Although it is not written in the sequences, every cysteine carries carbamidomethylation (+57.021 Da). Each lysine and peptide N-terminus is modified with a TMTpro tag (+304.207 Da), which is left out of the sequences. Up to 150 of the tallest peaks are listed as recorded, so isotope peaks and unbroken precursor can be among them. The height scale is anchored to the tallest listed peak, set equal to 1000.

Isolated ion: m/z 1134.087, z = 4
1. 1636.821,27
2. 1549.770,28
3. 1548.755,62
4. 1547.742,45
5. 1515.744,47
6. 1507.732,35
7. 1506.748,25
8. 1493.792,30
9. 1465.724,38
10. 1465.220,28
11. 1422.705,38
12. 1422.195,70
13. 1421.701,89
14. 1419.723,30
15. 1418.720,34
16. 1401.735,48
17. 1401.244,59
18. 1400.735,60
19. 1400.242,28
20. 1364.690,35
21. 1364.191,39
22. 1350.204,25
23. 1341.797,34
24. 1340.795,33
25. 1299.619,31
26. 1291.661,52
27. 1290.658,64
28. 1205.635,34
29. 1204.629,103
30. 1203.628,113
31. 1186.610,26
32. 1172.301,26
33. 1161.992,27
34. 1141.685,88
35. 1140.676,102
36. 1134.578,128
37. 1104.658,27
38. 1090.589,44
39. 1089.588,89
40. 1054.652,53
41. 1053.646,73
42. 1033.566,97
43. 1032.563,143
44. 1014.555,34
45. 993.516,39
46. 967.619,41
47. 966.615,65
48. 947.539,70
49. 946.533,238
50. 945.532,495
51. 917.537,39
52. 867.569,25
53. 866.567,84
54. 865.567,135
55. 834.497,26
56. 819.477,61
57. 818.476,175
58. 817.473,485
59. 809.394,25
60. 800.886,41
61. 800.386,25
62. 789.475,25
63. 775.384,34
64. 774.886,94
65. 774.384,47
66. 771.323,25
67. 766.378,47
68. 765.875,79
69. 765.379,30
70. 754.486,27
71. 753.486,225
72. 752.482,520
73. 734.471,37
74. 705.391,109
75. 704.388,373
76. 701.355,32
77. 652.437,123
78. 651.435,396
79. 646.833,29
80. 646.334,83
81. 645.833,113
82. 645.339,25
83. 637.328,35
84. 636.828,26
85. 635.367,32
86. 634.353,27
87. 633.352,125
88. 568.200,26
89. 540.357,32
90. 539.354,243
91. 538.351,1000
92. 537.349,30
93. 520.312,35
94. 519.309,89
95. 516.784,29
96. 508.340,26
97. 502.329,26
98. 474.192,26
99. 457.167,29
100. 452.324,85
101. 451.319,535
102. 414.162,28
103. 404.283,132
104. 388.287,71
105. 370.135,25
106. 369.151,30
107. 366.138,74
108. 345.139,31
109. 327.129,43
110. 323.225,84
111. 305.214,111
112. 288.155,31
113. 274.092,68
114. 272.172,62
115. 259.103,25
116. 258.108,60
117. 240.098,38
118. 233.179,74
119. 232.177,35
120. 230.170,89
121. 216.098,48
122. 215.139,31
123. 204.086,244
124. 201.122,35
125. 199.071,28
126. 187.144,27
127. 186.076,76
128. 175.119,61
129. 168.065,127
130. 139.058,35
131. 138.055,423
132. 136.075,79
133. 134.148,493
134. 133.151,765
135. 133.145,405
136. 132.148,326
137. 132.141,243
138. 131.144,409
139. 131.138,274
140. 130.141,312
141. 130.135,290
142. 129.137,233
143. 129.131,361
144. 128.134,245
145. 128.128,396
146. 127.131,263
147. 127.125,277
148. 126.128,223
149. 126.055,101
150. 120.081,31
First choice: VDNALQSGNSQESVTEQDSKDSTYSLSSTLTLSK as its M+1 isotope
Estimated confidence: tentative
Could also be: VDNALQSGNSQESVTEQ(deam)DSKDSTYSLSSTLTLSK - speculative
Neutral mass: 4532.319 Da (M+1 peak)
Ion assignments (best match): {"451.319": "y1", "538.351": "y2", "651.435": "y3", "752.482": "y4", "865.567": "y5", "966.615": "y6", "1053.646": "y7", "1140.676": "y8", "1340.795": "y10", "1400.242": "y20^2", "404.283": "b1", "519.309": "b2", "633.352": "b3", "704.388": "b4", "817.473": "b5", "945.532": "b6", "1032.563": "b7", "1089.588": "b8", "1203.628": "b9", "1290.658": "b10", "1418.720": "b11", "734.471": "y4-18", "1014.555": "b7-18", "1186.610": "b9-17", "789.475": "a5", "917.537": "a6", "187.144": "internal-TL-28", "201.122": "internal-VT", "215.139": "internal-TL", "216.098": "internal-QS", "240.098": "internal-QE-18", "258.108": "internal-QE", "259.103": "internal-SGN", "288.155": "internal-SVT", "327.129": "internal-SQE-18", "345.139": "internal-SQE", "635.367": "internal-DSK", "136.075": "immonium Y", "305.214": "cleaved tag", "126.128": "reporter ion", "127.125": "reporter ion", "127.131": "reporter ion", "128.128": "reporter ion", "128.134": "reporter ion", "129.131": "reporter ion", "129.137": "reporter ion", "130.135": "reporter ion", "130.141": "reporter ion", "131.138": "reporter ion", "131.144": "reporter ion", "132.141": "reporter ion", "132.148": "reporter ion", "133.145": "reporter ion", "133.151": "reporter ion", "134.148": "reporter ion", "452.324": "y1+i", "520.312": "b2+i", "539.354": "y2+i", "540.357": "y2+2i", "634.353": "b3+i", "652.437": "y3+i", "705.391": "b4+i", "753.486": "y4+i", "754.486": "y4+2i", "818.476": "b5+i", "819.477": "b5+2i", "866.567": "y5+i", "867.569": "y5+2i", "946.533": "b6+i", "947.539": "b6+2i", "967.619": "y6+i", "1033.566": "b7+i", "1054.652": "y7+i", "1090.589": "b8+i", "1141.685": "y8+i", "1204.629": "b9+i", "1205.635": "b9+2i", "1291.661": "b10+i", "1341.797": "y10+i", "1400.735": "y20^2+i", "1401.244": "y20^2+2i", "1401.735": "y20^2+3i", "1419.723": "b11+i"}

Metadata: Source organism: Homo sapiens. Digestion was done with trypsin. The spectra come from Orbitrap Exploris 480, and fragmentation was by HCD.